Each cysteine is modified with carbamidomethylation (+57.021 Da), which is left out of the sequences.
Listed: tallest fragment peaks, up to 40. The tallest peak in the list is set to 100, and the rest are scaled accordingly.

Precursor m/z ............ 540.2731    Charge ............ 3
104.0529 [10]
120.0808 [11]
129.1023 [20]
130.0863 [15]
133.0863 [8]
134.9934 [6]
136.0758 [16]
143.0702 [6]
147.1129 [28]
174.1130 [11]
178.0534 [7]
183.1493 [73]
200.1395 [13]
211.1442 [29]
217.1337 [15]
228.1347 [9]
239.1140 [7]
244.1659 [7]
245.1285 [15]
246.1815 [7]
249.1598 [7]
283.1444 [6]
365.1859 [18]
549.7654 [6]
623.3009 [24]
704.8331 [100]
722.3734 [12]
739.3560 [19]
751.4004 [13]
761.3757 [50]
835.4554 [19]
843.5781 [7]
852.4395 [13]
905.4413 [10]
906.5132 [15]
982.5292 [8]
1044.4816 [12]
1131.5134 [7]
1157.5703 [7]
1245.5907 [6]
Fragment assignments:
- 147.1129: y1 +K
- 365.1859: y3 +SM
- 549.7654: y9²⁺
- 1245.5907: y10 +F
- 623.3009: y10²⁺
- 704.8331: y11²⁺ +Y
- 761.3757: y12²⁺ +L
- 211.1442: b2 +PL
- 129.1023: y1-H2O
- 130.0863: y1-NH3
- 183.1493: a2
- 104.0529: Imm-M
- 120.0808: Imm-F
- 136.0758: Imm-Y
Proposed sequence: PLYFADRLYDSMK 0.99
PTMs: none; Molecular formula: C75H111N17O21S; Intensity explained: 61%; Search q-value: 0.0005; Observed mass: 1617.797 Da

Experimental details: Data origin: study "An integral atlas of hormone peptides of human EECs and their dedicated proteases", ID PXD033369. Species of origin: Homo sapiens. Conditions of this sample: genotype: CPE knockout. The proteins were cleaved with trypsin. Mass spectrometer used: Orbitrap Exploris 480.